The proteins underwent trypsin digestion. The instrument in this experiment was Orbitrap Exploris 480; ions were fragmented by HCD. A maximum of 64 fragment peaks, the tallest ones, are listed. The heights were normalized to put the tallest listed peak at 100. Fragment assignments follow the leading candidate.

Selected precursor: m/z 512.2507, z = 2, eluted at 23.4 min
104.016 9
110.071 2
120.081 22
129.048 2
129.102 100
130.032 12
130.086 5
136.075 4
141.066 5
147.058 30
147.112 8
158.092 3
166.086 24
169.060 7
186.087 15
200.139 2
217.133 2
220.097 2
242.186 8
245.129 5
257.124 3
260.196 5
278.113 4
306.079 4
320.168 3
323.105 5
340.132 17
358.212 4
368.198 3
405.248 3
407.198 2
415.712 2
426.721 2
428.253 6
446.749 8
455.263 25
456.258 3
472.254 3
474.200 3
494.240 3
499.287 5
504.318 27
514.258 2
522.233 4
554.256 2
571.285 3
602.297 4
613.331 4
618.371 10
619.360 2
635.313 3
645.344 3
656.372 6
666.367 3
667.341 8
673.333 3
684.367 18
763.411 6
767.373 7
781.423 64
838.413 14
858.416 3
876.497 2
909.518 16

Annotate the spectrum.
166.086 [y1 +F] | 340.132 [y2 +C(pam)] | 767.373 [y6] | 838.413 [y7 +A] | 186.087 [b2 +AN] | 257.124 [b3 +A] | 514.258 [b5 +KE] | 571.285 [b6 +G] | 684.367 [b7 +L] | 858.416 [b8 +C(pam)] | 169.060 [b2-NH3] | 554.256 [b6-NH3] | 667.341 [b7-NH3] | 158.092 [a2] | 656.372 [a7] | 428.253 [internal KEGL] | 474.200 [internal EGLC(pam)] | 120.081 [immonium F]

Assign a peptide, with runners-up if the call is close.
ANAKEGLC(pam)F - probable

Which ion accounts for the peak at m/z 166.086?
The ion y1 accounts for m/z 166.086: the last residue (F), charge 1+.

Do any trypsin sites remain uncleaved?
The count is 1, after K4.